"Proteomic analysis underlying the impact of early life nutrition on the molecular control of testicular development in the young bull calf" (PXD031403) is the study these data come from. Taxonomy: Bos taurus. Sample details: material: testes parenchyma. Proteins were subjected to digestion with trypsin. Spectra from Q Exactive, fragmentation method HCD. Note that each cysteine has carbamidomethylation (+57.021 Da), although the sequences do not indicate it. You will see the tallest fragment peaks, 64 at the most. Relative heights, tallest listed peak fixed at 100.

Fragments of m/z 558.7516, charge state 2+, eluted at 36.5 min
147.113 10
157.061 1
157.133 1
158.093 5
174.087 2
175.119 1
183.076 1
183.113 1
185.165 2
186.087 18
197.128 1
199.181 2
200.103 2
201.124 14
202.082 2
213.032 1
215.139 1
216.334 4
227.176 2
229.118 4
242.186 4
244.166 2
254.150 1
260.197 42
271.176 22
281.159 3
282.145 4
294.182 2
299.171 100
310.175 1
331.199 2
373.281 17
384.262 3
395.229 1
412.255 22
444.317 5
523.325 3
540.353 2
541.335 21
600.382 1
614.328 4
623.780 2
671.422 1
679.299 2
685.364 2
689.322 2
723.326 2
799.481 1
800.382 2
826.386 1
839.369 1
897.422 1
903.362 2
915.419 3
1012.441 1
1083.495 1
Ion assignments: 147.11 -> y1 +K; 244.17 -> y2 +P; 331.20 -> y3 +S; 614.33 -> y5 +PW; 685.36 -> y6 +A; 800.38 -> y7 +D; 915.42 -> y8 +D; 202.08 -> b2 +NS; 897.42 -> y8-H2O; 174.09 -> a2
ID: NSDDAPWSPK
Match probability: 90%
PTMs: none
Formula: C48H69N13O18
Monoisotopic mass: 1115.4884 Da
Explained intensity: 8%
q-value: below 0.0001
Source protein: Histone lysine demethylase PHF8 (PHF8, A0A3Q1LKH0)
Location: 873-882
Protein's organism: Bos taurus
Precursor neutral mass: 1115.489 Da
Stretches of unproven order: N1-S2, P6-W7